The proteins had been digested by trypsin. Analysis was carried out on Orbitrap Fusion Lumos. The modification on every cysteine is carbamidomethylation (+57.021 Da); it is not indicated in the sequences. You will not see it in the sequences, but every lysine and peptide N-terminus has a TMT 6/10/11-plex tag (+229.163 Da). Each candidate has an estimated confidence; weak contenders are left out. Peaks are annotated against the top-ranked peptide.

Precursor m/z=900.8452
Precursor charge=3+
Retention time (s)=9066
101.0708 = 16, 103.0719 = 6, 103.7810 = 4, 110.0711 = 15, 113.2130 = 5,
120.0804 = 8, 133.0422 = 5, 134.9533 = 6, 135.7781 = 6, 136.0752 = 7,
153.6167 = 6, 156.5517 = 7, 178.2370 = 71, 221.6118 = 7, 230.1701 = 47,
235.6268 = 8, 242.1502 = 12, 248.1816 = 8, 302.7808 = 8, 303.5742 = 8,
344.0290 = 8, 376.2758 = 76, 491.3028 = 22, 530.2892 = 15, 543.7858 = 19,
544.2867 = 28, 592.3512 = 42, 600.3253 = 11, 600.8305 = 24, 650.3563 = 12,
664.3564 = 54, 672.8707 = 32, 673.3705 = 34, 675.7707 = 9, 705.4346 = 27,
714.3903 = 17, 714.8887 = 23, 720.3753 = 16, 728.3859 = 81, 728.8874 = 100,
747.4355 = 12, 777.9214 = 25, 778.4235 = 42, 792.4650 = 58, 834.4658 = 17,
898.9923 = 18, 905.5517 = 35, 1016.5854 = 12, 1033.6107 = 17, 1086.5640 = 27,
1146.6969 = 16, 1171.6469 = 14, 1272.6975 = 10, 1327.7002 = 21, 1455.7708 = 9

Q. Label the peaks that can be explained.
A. [(376.2758, "y1+ +K"), (491.3028, "y2+ +D"), (592.3512, "y3+ +T"), (705.4346, "y4+ +L"), (792.4650, "y5+ +S"), (905.5517, "y6+ +L"), (1033.6107, "y7+ +Q"), (1146.6969, "y8+ +L"), (1086.5640, "b7+"), (543.7858, "b7++"), (600.3253, "b8++ +L"), (1327.7002, "b9+ +Q"), (664.3564, "b9++"), (1455.7708, "b10+ +Q"), (728.3859, "b10++"), (777.9214, "b11++ +V"), (834.4658, "b12++ +L"), (1016.5854, "y7-NH3+"), (242.1502, "int. LQ"), (101.0708, "immonium Q"), (230.1701, "tag ion"), (728.8874, "b10++ M+1"), (778.4235, "b11++ M+1")]

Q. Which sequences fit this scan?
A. LREEEAELQQVLQLSLTDK (0.99)